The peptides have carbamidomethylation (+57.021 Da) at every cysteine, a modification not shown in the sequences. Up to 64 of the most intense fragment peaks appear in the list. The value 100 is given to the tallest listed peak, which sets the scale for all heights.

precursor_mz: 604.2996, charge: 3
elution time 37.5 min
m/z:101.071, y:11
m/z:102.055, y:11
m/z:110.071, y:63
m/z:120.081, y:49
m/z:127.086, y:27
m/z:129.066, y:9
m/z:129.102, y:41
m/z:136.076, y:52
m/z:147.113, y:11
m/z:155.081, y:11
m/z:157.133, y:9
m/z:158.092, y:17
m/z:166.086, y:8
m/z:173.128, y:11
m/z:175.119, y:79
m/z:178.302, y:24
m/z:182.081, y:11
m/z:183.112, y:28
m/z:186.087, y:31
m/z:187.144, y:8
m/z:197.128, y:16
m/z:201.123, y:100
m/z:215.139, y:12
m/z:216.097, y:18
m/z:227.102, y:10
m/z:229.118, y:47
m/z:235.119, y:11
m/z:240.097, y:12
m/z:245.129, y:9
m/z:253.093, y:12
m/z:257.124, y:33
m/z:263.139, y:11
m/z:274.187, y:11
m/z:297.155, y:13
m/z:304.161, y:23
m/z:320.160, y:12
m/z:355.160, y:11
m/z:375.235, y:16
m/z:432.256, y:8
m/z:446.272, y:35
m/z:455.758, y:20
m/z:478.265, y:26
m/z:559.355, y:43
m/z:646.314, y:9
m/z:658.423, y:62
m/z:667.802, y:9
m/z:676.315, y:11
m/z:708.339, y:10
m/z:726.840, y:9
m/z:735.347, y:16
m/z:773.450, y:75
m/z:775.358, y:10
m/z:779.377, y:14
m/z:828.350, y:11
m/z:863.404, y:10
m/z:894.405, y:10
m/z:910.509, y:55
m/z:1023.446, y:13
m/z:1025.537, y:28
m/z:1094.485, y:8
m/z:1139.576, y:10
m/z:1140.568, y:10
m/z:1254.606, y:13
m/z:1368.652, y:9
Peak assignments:
* 110.071 = imm H
* 158.092 = y1-NH3+
* 175.119 = y1+
* 187.144 = IT-CO internal
* 197.128 = IT-H2O internal
* 201.123 = a2+
* 215.139 = IT internal
* 216.097 = TN internal
* 229.118 = b2+
* 253.093 = DH internal
* 274.187 = y2+
* 375.235 = y3+
* 446.272 = y4+
* 455.758 = y8++
* 559.355 = y5+
* 658.423 = y6+
* 676.315 = y12-NH3++
* 726.840 = y13-NH3++
* 735.347 = y13++
* 773.450 = y7+
* 910.509 = y8+
* 1025.537 = y9+
* 1139.576 = y10+
* 1254.606 = y11+
* 1368.652 = y12+
Proposed sequence: IDITNN(+0.98)NDHDVLATVR
Conf.: low, 55%
Could also be: IDITNNN(+0.98)DHDVLATVR - very low, 35%; IDITN(+0.98)NNDHDVLATVR - very low, 5%
These differ only in where the modification sits.
Source protein: Hemocyanin subunit 1 (A0A0U1ZVT9) | Position in protein: 487-502

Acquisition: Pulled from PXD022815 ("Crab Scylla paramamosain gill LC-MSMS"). The analysed material came from Scylla paramamosain. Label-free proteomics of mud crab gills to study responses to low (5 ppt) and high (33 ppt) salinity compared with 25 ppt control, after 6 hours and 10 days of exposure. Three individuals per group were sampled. Digested with trypsin. Setup: Orbitrap Fusion Lumos, HCD.